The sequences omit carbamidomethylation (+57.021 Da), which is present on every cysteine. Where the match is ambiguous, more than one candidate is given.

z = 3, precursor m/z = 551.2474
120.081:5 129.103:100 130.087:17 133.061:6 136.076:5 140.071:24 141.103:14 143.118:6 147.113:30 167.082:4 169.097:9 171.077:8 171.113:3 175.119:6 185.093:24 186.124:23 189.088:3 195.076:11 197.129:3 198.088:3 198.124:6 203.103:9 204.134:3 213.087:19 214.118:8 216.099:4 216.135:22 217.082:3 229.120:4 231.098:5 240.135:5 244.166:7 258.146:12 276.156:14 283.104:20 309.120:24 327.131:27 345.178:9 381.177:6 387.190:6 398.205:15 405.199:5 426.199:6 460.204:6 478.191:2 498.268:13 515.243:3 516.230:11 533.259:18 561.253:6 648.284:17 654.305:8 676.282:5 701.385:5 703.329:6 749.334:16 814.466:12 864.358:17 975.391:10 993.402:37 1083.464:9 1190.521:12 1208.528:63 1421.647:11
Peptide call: ETNVSKEDTDQEEK (confident, 99%)
PTMs: none | Theoretical neutral mass: 1650.7221 Da | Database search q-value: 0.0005 | Species: Mus musculus | Neutral mass: 1650.720 Da
Annotation: 129.103 is y1-H2O; 130.087 is y1-NH3; 147.113 is y1; 186.124 is int(NV-CO); 189.088 is int(DT-CO); 198.088 is int(TN-H2O); 198.124 is int(SK-H2O); 203.103 is y3(2+); 213.087 is b2-H2O; 214.118 is int(NV); 216.099 is int(TN); 216.135 is int(SK); 217.082 is int(DT); 231.098 is b2; 258.146 is y2-H2O; 276.156 is y2; 327.131 is b3-H2O; 345.178 is int(SKE); 387.190 is y3-H2O; 405.199 is y3; 426.199 is b4-H2O; 460.204 is int(SKED); 515.243 is y4-H2O; 516.230 is y4-NH3; 533.259 is y4; 561.253 is y9(2+); 648.284 is y5; 654.305 is y11(2+); 749.334 is y6; 864.358 is y7; 975.391 is y8-H2O; 993.402 is y8; 1190.521 is y10-H2O; 1208.528 is y10; 1421.647 is y12

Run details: The sample is from Mus musculus. The sample: strain: NOD; material: pancreatic islets. Digestion enzyme: trypsin. Spectra were acquired on timsTOF. Where isotope peaks gave a fragment's charge, it was converted to its singly charged m/z.